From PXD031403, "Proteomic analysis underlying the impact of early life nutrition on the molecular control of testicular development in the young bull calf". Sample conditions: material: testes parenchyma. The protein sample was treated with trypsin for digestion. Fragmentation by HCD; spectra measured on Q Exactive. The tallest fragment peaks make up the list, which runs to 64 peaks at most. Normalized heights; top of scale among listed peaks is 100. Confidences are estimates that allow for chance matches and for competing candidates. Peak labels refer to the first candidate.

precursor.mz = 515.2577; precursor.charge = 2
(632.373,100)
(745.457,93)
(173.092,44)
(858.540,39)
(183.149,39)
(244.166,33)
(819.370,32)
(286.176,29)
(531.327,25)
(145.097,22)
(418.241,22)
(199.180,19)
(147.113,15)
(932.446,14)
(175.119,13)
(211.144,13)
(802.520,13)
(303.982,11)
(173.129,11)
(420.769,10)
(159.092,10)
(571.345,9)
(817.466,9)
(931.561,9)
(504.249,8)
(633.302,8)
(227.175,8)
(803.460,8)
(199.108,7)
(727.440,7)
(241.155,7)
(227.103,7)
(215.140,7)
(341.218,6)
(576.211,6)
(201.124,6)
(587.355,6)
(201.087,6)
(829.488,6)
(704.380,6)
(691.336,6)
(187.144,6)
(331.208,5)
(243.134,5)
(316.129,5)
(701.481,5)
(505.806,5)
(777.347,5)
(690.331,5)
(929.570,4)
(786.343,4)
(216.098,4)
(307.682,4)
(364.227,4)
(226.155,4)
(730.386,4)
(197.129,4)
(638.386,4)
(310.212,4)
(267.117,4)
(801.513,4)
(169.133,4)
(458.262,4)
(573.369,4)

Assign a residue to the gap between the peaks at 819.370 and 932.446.
The spacing of 113.076 matches leucine or isoleucine (L/I), whose residue mass is 113.084.

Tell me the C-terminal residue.
K (lysine).

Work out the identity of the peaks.
147.113 y1 +K, 244.166 y2 +P, 504.249 y4 +ME, 819.370 y6 +WE, 932.446 y7 +L, 211.144 b2 +PL, 786.343 b6, 226.155 y2-H2O, 183.149 a2, 576.211 int(WEME), 159.092 immonium W

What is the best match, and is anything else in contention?
1. PLWEMEPK, probability 0.98

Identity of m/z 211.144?
m/z 211.144 is b2: the first 2 residues (PL), charge 1+.